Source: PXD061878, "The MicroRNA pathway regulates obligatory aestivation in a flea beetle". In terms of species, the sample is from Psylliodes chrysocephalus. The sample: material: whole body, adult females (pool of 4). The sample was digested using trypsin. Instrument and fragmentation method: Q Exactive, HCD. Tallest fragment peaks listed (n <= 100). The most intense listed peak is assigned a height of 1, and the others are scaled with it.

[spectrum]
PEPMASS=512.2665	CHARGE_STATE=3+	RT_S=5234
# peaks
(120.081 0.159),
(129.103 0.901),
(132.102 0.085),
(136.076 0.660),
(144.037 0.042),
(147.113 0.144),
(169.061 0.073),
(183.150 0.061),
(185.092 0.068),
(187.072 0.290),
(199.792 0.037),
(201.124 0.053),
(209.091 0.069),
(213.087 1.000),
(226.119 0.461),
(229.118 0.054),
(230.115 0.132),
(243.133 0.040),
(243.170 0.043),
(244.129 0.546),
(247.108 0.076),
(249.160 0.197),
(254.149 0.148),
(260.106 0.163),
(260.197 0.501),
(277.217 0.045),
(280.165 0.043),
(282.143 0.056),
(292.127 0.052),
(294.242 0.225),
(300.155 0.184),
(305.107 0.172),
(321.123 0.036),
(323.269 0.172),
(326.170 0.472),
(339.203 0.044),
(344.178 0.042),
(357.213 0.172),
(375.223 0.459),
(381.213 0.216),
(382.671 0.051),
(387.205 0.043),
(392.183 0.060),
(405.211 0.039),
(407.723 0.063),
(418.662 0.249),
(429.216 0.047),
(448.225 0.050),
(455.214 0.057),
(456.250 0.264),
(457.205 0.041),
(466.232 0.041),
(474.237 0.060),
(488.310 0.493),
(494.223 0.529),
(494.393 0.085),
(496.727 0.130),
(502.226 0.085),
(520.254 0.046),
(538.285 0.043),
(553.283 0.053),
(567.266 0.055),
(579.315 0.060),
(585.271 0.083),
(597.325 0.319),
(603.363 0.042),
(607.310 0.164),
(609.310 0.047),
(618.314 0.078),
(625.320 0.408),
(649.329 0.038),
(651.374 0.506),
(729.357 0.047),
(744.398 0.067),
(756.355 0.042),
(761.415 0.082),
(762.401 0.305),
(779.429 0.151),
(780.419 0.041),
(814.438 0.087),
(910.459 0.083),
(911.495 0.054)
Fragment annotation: 213.087 [int. PD]; 136.076 [Imm-Y]; 244.129 [int. DK]; 494.223 [b5-H2O]; 651.374 [y5]; 260.197 [y2]; 488.310 [y4]; 326.170 [int. LPD]; 375.223 [y3]; 625.320 [b6]; 597.325 [a6]; 762.401 [y6-NH3]; 187.072 [b2]; 381.213 [y6-H2O 2+]; 300.155 [b3]; 357.213 [y3-H2O]; 607.310 [b6-H2O]; 260.106 [int. MQ]; 779.429 [y6]; 132.102 [y1]; 585.271 [int. PDLMQ]; 910.459 [y7]; 761.415 [y6-H2O]; 618.314 [y10 2+]; 169.061 [b2-H2O]; 185.092 [int. PD-CO]; 392.183 [int. YLD]; 282.143 [b3-H2O]; 229.118 [int. DL]; 201.124 [int. DL-CO]; 292.127 [int. QY]; 609.310 [y10-H2O 2+]; 243.170 [y2-NH3]; 756.355 [b7]; 405.211 [int. QYL]
Candidates:
1) EGLPDLMQYLDKL: 0.99
Mods: none
Elemental formula: C69H111N15O22S
Matched intensity: 62%
Bond coverage: 9 of 12
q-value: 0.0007
Protein match: Tr-type G domain-containing protein (PSYICH_LOCUS7220, A0A9P0CXX5)
Protein's organism: Psylliodes chrysocephalus
Precursor neutral mass: 1533.778 Da
Order not shown by the fragments: E1-G2, P4-L6